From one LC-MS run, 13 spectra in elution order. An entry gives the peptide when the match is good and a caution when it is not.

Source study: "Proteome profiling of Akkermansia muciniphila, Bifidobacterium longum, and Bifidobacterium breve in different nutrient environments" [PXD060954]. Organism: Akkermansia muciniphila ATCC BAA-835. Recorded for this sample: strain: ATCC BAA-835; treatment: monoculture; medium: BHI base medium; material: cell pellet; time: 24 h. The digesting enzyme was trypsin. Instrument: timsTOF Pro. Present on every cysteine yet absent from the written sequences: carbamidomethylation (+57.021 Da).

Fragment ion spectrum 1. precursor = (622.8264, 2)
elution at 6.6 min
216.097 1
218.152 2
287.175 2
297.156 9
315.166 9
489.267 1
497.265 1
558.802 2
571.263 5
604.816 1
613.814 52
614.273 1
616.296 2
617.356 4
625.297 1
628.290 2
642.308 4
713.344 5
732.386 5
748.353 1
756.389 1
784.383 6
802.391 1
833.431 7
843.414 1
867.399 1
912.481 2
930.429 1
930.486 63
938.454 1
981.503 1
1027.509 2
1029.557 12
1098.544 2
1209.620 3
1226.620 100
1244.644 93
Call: QSVPTDKEAAAK
Match confidence: very high
Lower-ranked matches: none found
PTMs: none
Formula: C52H89N15O20
Error: -2.1 ppm
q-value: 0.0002
Precursor neutral mass: 1243.638 Da
Order not shown by the fragments: E8-A10
Peak identities: 216.097 b(2), 218.152 y(2), 287.175 a(3), 297.156 b(3)-H2O, 315.166 b(3), 489.267 y(5), 558.802 y(11) 2+, 613.814 precursor-H2O 2+, 617.356 y(6), 628.290 b(6), 642.308 internal-PTDKEA, 732.386 y(7), 756.389 b(7), 833.431 y(8), 912.481 y(9)-H2O, 930.486 y(9), 938.454 b(9)-H2O, 1027.509 b(10), 1029.557 y(10), 1098.544 b(11), 1244.644 precursor

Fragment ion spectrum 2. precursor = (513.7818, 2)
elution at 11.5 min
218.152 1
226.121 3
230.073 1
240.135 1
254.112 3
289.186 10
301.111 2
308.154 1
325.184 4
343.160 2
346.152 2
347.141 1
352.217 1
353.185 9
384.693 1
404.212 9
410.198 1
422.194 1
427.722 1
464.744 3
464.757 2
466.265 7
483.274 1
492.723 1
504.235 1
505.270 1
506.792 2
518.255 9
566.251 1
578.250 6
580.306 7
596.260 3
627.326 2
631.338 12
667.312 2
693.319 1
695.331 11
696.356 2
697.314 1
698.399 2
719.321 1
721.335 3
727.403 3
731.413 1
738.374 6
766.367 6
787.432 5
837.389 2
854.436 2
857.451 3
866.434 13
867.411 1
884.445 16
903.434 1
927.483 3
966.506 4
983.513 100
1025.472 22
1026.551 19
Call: AVS[-18.0106]GVLNDAAK
Match confidence: high
Lower-ranked matches: none found
PTMs: dehydration on S3
Formula: C44H75N13O15
Error: -1.5 ppm
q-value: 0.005
Precursor neutral mass: 1025.549 Da
Order not shown by the fragments: A1-S3, G4-V5, A10-K11
Peak identities: 218.152 y(2), 240.135 b(3), 289.186 y(3), 404.212 y(4), 505.270 precursor-NH3 2+, 518.255 y(5), 631.338 y(6), 738.374 b(8), 787.432 y(8), 1026.551 precursor

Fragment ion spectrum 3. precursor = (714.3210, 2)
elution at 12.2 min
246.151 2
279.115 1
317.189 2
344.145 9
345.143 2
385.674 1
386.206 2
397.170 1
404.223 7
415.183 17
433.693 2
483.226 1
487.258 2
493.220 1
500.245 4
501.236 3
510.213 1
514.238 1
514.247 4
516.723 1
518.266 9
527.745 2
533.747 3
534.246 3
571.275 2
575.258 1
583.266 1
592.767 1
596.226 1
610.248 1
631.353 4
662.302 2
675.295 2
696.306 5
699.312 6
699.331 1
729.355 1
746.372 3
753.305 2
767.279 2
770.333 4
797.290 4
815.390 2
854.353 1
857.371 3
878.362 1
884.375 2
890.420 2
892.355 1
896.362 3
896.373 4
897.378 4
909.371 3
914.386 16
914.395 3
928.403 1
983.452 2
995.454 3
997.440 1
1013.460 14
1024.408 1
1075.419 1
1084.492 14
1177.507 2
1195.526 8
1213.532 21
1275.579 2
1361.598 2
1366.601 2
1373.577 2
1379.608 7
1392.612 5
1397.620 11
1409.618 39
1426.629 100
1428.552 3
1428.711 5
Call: DVEAVGSDINSAAR and an aluminium ion in place of three protons (+23.958 Da), position not fixed by the fragments
Match confidence: high
Lower-ranked matches: none found
Precursor neutral mass: 1426.627 Da
Peak identities: 246.151 y(2), 317.189 y(3), 344.145 b(3), 385.674 y(7) 2+, 386.206 internal-INSA, 397.170 b(4)-H2O, 404.223 y(4), 415.183 b(4), 501.236 y(5)-NH3, 514.247 b(5), 518.266 y(5), 533.747 y(11)-H2O 2+, 534.246 y(11)-NH3 2+, 571.275 b(6), 631.353 y(6), 753.305 y(7)-NH3, 770.333 y(7), 797.290 b(8), 857.371 y(8), 892.355 b(9)-H2O, 896.373 y(9)-H2O, 897.378 y(9)-NH3, 914.395 y(9), 995.454 y(10)-H2O, 1013.460 y(10), 1024.408 b(10), 1084.492 y(11), 1195.526 y(12)-H2O, 1213.532 y(12)

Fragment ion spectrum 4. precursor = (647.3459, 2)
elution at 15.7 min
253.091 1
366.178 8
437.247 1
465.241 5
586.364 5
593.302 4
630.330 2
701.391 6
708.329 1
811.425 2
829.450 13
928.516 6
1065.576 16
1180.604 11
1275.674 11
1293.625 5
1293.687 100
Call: IDHVQDGVALAR
Match confidence: very high
Lower-ranked matches: none found
PTMs: none
Formula: C55H92N18O18
Error: -5.0 ppm
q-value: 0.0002
Precursor neutral mass: 1292.677 Da
Order not shown by the fragments: G7-R12
Peak identities: 366.178 b(3), 437.247 a(4), 465.241 b(4), 586.364 y(6), 593.302 b(5), 701.391 y(7), 708.329 b(6), 829.450 y(8), 928.516 y(9), 1065.576 y(10), 1180.604 y(11), 1293.687 precursor

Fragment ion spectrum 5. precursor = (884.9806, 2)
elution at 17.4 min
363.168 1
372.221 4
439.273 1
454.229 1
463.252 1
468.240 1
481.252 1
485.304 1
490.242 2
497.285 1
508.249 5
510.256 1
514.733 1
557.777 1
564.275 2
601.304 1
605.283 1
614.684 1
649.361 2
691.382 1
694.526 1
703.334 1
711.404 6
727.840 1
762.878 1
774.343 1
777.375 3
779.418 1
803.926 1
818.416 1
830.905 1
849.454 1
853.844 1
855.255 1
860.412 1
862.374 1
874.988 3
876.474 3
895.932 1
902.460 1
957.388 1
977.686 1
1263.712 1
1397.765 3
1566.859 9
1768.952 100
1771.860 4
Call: TTPAHPATPALPEIPAGK
Match confidence: moderate
Lower-ranked matches: none found
Precursor neutral mass: 1767.947 Da
Peak identities: 372.221 y(4), 485.304 y(5), 490.242 b(5)-H2O, 508.249 b(5), 691.382 y(14)-NH3 2+, 711.404 y(7), 777.375 b(8), 876.474 precursor-NH3 2+, 1397.765 b(14), 1566.859 y(16), 1768.952 precursor

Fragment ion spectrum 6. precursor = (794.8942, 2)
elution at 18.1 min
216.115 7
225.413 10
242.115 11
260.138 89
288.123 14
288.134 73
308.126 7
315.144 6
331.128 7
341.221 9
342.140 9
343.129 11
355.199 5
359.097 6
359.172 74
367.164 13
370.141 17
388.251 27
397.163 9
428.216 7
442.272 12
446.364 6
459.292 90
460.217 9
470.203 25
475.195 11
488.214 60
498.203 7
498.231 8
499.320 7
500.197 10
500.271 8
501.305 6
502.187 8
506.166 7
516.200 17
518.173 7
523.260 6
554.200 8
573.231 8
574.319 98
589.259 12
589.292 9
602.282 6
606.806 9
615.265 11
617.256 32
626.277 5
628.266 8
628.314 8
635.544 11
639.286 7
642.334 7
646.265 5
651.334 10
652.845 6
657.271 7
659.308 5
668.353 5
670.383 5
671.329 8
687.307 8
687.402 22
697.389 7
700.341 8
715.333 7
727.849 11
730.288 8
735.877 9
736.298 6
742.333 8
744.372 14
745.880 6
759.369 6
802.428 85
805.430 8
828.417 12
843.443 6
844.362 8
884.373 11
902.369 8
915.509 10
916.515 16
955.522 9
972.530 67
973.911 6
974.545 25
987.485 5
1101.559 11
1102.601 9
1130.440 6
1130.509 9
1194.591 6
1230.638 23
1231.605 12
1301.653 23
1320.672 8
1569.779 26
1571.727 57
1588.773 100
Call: TWAEEGLDLN[+0.9840]AIQK
Match confidence: very high
Lower-ranked matches: none found
PTMs: deamidation on N10
Formula: C70H109N17O25
Error: -2.6 ppm
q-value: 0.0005
Precursor neutral mass: 1587.774 Da
Order not shown by the fragments: I12-K14
Peak identities: 260.138 a(2), 288.134 b(2), 359.172 b(3), 388.251 y(3), 428.216 internal-N[+0.9840]AIQ, 442.272 y(4)-NH3, 459.292 y(4), 460.217 a(4), 470.203 b(4)-H2O, 488.214 b(4), 574.319 y(5), 589.259 a(5), 606.806 y(11)-H2O 2+, 617.256 b(5), 642.334 y(12)-H2O 2+, 651.334 y(12) 2+, 670.383 y(6)-NH3, 687.402 y(6), 744.372 y(13) 2+, 802.428 y(7), 884.373 b(8)-H2O, 915.509 y(8), 955.522 y(9)-NH3, 972.530 y(9), 1101.559 y(10), 1130.509 b(10), 1230.638 y(11), 1301.653 y(12), 1588.773 precursor

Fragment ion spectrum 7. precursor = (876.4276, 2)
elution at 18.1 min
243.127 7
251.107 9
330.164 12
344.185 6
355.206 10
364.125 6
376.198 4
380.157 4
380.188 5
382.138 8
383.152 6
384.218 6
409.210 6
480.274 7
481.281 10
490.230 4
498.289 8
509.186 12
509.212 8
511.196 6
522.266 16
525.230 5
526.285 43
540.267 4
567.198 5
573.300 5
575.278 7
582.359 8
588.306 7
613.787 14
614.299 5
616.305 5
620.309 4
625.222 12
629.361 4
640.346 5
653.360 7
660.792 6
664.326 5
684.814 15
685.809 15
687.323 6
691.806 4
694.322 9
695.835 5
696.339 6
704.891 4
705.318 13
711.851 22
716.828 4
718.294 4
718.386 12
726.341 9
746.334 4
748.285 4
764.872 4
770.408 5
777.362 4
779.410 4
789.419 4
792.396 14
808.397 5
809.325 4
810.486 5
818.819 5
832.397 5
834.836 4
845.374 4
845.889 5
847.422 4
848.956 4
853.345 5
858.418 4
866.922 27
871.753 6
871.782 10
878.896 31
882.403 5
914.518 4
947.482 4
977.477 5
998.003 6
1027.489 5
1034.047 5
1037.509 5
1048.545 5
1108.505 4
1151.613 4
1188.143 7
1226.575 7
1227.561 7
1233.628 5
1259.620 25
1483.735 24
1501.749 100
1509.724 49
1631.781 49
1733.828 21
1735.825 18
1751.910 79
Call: ELSPVPSSHIPVEEMT
Match confidence: low
Lower-ranked matches: none found
Precursor neutral mass: 1750.841 Da
Peak identities: 251.107 y(2), 330.164 b(3), 409.210 b(4)-H2O, 498.289 a(5), 509.186 y(4), 522.266 internal-PSSHI, 526.285 b(5), 613.787 y(11) 2+, 705.318 y(6), 711.851 y(13) 2+, 1226.575 y(11), 1483.735 b(14)-H2O, 1501.749 b(14), 1509.724 y(14)

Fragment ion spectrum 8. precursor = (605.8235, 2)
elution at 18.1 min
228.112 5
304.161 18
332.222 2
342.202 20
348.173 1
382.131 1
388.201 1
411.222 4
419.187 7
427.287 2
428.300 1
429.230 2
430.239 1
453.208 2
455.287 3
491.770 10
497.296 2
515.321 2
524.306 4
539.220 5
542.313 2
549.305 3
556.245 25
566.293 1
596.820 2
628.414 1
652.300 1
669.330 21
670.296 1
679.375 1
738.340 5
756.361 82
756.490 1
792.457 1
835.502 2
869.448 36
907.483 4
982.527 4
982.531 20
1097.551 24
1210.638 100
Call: LDLLSLHDER
Match confidence: very high
Lower-ranked matches: none found
PTMs: none
Formula: C52H87N15O18
Error: -2.4 ppm
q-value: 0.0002
Precursor neutral mass: 1209.632 Da
Order not shown by the fragments: E9-R10
Peak identities: 304.161 y(2), 342.202 b(3), 419.187 y(3), 427.287 a(4), 429.230 internal-DLLS, 453.208 internal-SLHD, 455.287 b(4), 491.770 y(8) 2+, 524.306 b(5)-H2O, 539.220 y(4)-NH3, 542.313 b(5), 556.245 y(4), 596.820 precursor-H2O 2+, 652.300 y(5)-NH3, 669.330 y(5), 738.340 y(6)-H2O, 756.361 y(6), 792.457 b(7), 869.448 y(7), 907.483 b(8), 982.531 y(8), 1097.551 y(9), 1210.638 precursor

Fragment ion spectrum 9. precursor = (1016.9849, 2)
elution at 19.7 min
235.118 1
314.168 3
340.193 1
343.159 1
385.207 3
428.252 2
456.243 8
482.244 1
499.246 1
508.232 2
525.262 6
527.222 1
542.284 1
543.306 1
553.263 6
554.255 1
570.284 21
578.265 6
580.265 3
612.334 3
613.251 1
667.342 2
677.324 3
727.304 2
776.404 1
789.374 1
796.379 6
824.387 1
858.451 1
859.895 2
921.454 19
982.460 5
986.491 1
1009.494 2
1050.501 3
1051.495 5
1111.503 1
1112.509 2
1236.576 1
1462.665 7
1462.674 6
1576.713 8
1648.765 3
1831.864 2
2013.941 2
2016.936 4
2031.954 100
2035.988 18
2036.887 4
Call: AELAANPEWEPFVQM[+15.9949]QR selected as M+1
Match confidence: very high
Lower-ranked matches: none found
PTMs: oxidation on M15
Formula: C90H134N24O28S
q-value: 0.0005
Precursor neutral mass: 2031.955 Da (M+1 peak)
Order not shown by the fragments: A1-E2, P11-F12, Q14-R17
Peak identities: 314.168 b(3), 385.207 b(4), 456.243 b(5), 527.222 internal-NPEW, 553.263 b(6)-NH3, 570.284 b(6), 578.265 y(4), 667.342 b(7), 677.324 y(5), 796.379 b(8), 824.387 y(13) 2+, 859.895 y(14) 2+, 921.454 y(7), 982.460 b(9), 1050.501 y(8), 1111.503 b(10), 1112.509 b(10) isotope, 1236.576 y(9), 1462.674 y(11), 1576.713 y(12), 1831.864 y(15), 2031.954 precursor

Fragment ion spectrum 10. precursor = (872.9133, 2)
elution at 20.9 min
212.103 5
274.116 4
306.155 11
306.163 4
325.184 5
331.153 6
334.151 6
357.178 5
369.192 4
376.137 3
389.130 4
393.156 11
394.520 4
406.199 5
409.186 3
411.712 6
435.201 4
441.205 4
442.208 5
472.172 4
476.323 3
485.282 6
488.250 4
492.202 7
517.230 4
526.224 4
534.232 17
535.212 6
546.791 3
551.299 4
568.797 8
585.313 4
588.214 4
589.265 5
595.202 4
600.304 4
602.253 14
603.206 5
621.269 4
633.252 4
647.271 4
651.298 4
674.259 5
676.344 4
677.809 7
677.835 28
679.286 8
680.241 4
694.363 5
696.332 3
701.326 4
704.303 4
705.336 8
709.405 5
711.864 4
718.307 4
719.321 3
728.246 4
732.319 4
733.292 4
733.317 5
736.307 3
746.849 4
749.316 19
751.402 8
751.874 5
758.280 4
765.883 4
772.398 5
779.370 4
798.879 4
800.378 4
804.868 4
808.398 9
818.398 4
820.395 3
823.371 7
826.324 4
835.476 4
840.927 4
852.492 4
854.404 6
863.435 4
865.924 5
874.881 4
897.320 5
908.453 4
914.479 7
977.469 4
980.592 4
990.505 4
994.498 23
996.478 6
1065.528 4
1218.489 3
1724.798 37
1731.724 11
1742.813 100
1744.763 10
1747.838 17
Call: not identified
Precursor neutral mass: 1743.812 Da

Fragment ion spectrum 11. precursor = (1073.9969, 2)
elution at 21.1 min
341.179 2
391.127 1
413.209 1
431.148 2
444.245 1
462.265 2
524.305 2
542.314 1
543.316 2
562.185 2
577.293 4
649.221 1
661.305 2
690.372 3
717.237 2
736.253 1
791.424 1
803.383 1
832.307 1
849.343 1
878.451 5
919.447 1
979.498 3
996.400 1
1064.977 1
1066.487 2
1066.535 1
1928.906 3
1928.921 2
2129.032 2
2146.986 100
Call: SMGN[+0.9840]GNSSLFTATSTIDSLSR
Match confidence: high
Lower-ranked matches: none found
PTMs: deamidation on N4
Formula: C87H143N25O36S
Error: -2.6 ppm
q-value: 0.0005
Precursor neutral mass: 2145.979 Da
Order not shown by the fragments: S1-M2, G3-N4, G5-N6, T11-A12, S18-R21
Peak identities: 391.127 b(4), 462.265 y(4), 562.185 b(6), 577.293 y(5), 649.221 b(7), 690.372 y(6), 736.253 b(8), 791.424 y(7), 832.307 b(9)-NH3, 849.343 b(9), 878.451 y(8), 979.498 y(9), 996.400 b(10), 1064.977 precursor-H2O 2+, 1928.921 y(19), 2146.986 precursor

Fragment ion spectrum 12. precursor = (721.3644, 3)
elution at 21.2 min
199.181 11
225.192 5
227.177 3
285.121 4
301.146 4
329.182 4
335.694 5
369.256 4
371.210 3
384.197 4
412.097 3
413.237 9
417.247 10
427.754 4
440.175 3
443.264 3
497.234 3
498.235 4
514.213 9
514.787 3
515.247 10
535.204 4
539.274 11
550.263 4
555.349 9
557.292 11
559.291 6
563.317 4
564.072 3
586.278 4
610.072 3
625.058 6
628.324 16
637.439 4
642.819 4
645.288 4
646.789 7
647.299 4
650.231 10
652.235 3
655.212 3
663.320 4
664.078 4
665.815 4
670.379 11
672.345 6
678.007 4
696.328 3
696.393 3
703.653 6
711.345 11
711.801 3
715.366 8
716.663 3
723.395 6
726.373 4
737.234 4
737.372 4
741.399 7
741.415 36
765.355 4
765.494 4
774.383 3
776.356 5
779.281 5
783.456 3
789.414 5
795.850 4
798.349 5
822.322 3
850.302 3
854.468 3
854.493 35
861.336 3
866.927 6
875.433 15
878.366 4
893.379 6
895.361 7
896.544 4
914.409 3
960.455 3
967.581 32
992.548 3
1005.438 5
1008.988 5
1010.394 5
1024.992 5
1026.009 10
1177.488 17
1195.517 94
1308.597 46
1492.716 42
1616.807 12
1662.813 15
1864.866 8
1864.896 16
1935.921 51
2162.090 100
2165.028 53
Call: ILADSGIAIIPADNLDEAAQK plus an aluminium ion in place of three protons (+23.958 Da), site not determined
Match confidence: high
Lower-ranked matches: none found
Precursor neutral mass: 2161.071 Da
Peak identities: 199.181 a(2), 227.177 b(2), 329.182 y(3)-NH3, 413.237 b(4), 417.247 y(4), 514.213 y(9) 2+, 535.204 internal-PAD[+23.9581]NL, 539.274 b(6)-H2O, 557.292 b(6), 650.231 internal-PAD[+23.9581]NLD, 670.379 b(7), 711.345 y(13) 2+, 715.366 precursor-H2O 3+, 723.395 b(8)-H2O, 741.415 b(8), 854.493 b(9), 866.927 y(17)-NH3 2+, 875.433 y(17) 2+, 967.581 b(10), 1010.394 y(9)-NH3, 1024.992 y(20) 2+, 1177.488 y(11)-H2O, 1195.517 y(11), 1308.597 y(12), 1492.716 y(14), 1616.807 b(16), 1662.813 y(16), 1864.896 y(18), 1935.921 y(19), 2162.090 precursor

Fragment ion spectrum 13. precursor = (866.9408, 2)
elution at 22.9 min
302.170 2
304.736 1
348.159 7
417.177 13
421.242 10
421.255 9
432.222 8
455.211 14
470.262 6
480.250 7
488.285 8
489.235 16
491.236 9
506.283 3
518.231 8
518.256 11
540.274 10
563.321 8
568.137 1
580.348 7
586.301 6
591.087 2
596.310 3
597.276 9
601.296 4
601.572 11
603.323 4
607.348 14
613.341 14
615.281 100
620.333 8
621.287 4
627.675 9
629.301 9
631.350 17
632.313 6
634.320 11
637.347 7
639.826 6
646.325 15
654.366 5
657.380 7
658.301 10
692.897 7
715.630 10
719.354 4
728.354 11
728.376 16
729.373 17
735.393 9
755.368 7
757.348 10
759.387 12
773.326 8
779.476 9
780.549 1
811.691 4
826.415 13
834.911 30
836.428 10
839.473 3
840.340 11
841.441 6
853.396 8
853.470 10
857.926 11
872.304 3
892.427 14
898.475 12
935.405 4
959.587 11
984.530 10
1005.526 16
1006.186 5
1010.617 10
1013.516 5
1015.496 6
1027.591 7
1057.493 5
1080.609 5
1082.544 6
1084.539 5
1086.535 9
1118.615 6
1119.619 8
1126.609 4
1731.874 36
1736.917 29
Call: TLSFSIADGILPGNN[+0.9840]GR
Match confidence: moderate
Lower-ranked matches: TLSFSIADGILPGN[+0.9840]NGR - very low
These differ only in where the modification sits.
Precursor neutral mass: 1731.867 Da
Peak identities, assuming the first: 302.170 b(3), 518.231 y(5), 518.256 b(5)-H2O, 615.281 y(6), 631.350 b(6)-H2O, 634.320 y(13)-NH3 2+, 728.376 y(7), 841.441 y(8), 857.926 precursor-H2O 2+, 892.427 b(9), 898.475 y(9), 1005.526 b(10), 1013.516 y(10), 1084.539 y(11), 1118.615 b(11), 1119.619 b(11) isotope